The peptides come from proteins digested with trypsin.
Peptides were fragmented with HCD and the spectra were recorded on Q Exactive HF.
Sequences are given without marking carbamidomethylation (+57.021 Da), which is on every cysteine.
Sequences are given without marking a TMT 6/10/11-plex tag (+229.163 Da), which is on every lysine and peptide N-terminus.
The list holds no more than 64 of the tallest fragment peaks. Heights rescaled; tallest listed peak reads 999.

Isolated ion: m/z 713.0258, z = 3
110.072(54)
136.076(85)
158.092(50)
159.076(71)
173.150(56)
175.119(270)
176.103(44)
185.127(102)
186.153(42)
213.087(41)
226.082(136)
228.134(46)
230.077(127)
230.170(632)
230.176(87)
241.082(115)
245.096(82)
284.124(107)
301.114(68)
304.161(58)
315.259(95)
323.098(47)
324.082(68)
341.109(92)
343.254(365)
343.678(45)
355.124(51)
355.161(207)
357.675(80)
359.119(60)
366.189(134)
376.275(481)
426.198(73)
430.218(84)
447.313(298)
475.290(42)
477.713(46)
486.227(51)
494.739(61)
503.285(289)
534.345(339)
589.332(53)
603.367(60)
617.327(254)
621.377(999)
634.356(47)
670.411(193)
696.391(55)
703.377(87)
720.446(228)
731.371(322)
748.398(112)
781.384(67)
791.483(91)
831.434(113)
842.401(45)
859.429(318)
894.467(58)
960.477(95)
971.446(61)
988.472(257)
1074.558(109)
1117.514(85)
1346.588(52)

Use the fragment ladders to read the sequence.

The neutral mass is 2136.056 Da for the 3+ precursor at m/z 713.0258.

From the C-terminus, the y series, with water plus one proton (19.018) as its origin:
y1 376.275: +357.257 = K(+229.16)
y2 447.313: +71.038 = A
y3 534.345: +87.032 = S
y4 621.377: +87.032 = S
y5 720.446: +99.069 = V
y6 791.483: +71.037 = A
Subtract the last y ion from the whole peptide (MH+): 1345.58 = unidentified residues

b ions: N-terminus first, starting mass one proton (1.007):
b1 343.254: +342.247 = L/I with the terminal +229.16
b2 503.285: +160.031 = C(+57.02)
b3 617.327: +114.042 = N
b4 731.371: +114.044 = N
b5 859.429: +128.058 = Q
b6 988.472: +129.043 = E
b7 1117.514: +129.042 = E
b9 1346.588: +229.074 = a gap that could be D + N

Partial sequence: LCNNQEE{229.074}AVSSAK. Any L could be I.

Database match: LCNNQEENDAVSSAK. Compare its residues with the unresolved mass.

229.074 = ND (calculated 229.070)
Total: 2136.052 Da calculated, 2136.056 Da from the precursor.

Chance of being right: 99%
Explained peaks:
mz,ion
159.076,int SA
230.077,int ND
230.170,tag ion
301.114,int NDA
315.259,a1
341.109,int END-H2O
343.254,b1
359.119,int END
376.275,y1
447.313,y2
475.290,a2
503.285,b2
534.345,y3
589.332,a3
603.367,y4-H2O
617.327,b3
621.377,y4
703.377,a4
720.446,y5
731.371,b4
791.483,y6
831.434,a5
842.401,b5-NH3
859.429,b5
960.477,a6
971.446,b6-NH3
988.472,b6
1117.514,b7
1346.588,b9